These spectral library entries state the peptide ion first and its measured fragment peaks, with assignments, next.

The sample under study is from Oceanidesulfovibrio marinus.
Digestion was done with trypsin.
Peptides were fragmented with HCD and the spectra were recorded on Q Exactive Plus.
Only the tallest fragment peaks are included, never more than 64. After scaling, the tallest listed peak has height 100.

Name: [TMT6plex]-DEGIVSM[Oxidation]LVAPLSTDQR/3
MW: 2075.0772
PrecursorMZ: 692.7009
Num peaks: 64
120.081 16
141.102 5 internal AP-CO
153.066 29
166.086 25
169.097 12 internal AP
175.119 14 y1
183.149 56 internal PL-CO
185.092 5
211.144 48 internal PL
217.064 40 internal SM[Oxidation]-H2O
230.170 7 whole tag
233.132 5
235.074 14 internal SM[Oxidation]
237.123 20
282.181 22 internal APL
298.175 8 internal PLS
303.177 66 y2
344.679 6
348.158 8 internal SM[Oxidation]L
369.212 5 internal APLS
372.210 16
376.276 6
390.184 16
392.722 7
406.720 45
408.714 26 y7 2+
415.726 12
425.702 8
434.241 10
443.246 6
447.259 12
460.214 23
469.219 9
480.238 51
489.243 11
490.288 10
508.741 9
517.747 5
519.251 6 y4
531.260 10 b3
545.786 6
606.284 24 y5
616.348 9 a4
644.345 51 b4
650.320 6
719.368 10 y6
743.413 67 b5
779.361 10
812.433 19 b6-H2O
816.420 100 y7
830.446 14 b6
850.402 18
873.432 12
887.457 68 y8
909.434 5
919.421 32
937.431 49
959.469 9 b7-H2O
977.480 39 b7
986.526 24 y9
1090.567 17 b8
1099.607 7 y10
1147.574 6
1189.630 5 b9
Assignment confidence: 99%